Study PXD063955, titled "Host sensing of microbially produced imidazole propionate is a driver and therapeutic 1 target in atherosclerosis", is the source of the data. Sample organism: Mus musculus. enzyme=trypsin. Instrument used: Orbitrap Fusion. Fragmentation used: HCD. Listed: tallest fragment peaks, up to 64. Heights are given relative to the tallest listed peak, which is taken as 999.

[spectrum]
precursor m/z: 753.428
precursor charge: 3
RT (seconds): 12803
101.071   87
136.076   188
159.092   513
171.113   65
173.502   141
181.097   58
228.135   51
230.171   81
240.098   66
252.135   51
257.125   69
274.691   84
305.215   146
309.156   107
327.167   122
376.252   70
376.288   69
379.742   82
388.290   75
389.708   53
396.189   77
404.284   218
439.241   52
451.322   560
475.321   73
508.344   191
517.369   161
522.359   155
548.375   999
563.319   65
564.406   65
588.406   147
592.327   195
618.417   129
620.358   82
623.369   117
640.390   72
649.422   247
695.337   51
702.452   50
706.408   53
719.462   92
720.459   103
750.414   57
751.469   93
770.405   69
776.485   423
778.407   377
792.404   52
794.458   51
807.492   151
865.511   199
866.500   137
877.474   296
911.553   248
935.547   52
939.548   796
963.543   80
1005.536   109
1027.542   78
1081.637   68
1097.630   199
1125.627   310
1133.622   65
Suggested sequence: (+304.21)-VLTTGYWPTQSATPK(+304.21)
ID confidence: near certain, 99%
Modifications: a TMTpro tag on the N-terminus and a TMTpro tag on K15
Chemical formula: C92[13C]14H166N20[15N]4O29
Calculated monoisotopic mass: 2257.2604 Da
Explained intensity: 61%
Bond coverage: 13 of 14
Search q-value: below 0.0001
Residues whose order the peaks leave open: P8-T9
Explained peaks:
y1: 451.322
y2: 548.375
y2++: 274.691
y3: 649.422
y4: 720.459
y5: 807.492
y6: 935.547
y11++: 770.405
b1: 404.284
b2: 517.369
b3: 618.417
b4: 719.462
b5: 776.485
b6: 939.548
b7: 1125.627
y4-H2O: 702.452
a1: 376.288
a6: 911.553
a7: 1097.630
int PTQ-H2O: 309.156
int PTQ: 327.167
imm Q: 101.071
imm Y: 136.076
imm W: 159.092
whole tag: 305.215
Further peaks fit a co-eluting peptide: (+304.21)-ASEWVQQVSGLM(+15.99)DGK(+304.21) (3+, m/z 753.74): y2 508.344, b3 592.327, y3 623.369, b4 778.407, b5 877.474, b6 1005.536, y7 1027.542